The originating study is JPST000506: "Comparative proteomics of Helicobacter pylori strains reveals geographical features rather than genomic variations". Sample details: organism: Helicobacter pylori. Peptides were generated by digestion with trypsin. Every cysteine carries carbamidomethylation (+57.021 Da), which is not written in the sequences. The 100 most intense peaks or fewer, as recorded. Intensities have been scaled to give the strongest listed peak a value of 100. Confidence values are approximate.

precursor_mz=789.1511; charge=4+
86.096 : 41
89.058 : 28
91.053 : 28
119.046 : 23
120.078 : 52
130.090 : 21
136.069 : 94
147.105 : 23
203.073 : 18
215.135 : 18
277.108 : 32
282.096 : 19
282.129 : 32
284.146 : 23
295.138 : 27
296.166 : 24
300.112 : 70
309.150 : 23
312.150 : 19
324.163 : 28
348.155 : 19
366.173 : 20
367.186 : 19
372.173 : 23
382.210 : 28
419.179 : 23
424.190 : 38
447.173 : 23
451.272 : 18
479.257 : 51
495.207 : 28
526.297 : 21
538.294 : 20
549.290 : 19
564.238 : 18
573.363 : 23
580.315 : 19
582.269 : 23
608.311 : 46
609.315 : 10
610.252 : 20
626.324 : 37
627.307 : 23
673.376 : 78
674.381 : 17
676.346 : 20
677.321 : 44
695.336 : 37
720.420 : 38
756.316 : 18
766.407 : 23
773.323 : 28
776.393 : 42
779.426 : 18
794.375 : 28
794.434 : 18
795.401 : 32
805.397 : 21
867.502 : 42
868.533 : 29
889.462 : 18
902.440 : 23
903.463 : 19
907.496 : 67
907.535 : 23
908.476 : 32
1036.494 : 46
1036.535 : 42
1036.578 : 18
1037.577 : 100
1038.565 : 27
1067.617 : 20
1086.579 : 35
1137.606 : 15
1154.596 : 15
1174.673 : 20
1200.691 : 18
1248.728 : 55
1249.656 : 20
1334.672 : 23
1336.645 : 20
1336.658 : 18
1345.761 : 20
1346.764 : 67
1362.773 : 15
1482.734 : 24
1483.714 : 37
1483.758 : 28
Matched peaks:
573.36 y5
720.42 y6 +F
867.50 y7 +F
1248.73 y11
1345.76 y12 +P
673.38 y12 2+
372.17 b3 +IEE
608.31 b5 +VH
695.34 b6 +S
907.50 b8 +VL
1036.54 b9 +E
1482.73 b13
677.32 b6-H2O
776.39 b7-H2O
889.46 b8-H2O
580.32 a5
382.21 int(PNGL)
424.19 int(YYP)
610.25 int(PSDFY)
676.35 int(PNGLFF)
86.10 L/I immonium
120.08 F immonium
609.32 b5 isotope
Putative peptide: IEEVHSVLEPSDFYYPPNGLFFEIALK 90%
Modifications: none; Formula: C151H217N31O43; Error: +0.2 ppm; Matched intensity: 32%; Backbone bonds with an ion: 11 of 26; Protein match: Replicative DNA helicase DnaB (dnaB, O25916); Measured neutral mass: 3152.575 Da; Stretches of unproven order: I1-E3, V4-H5, V7-L8, P10-F13, P17-L20, E23-K27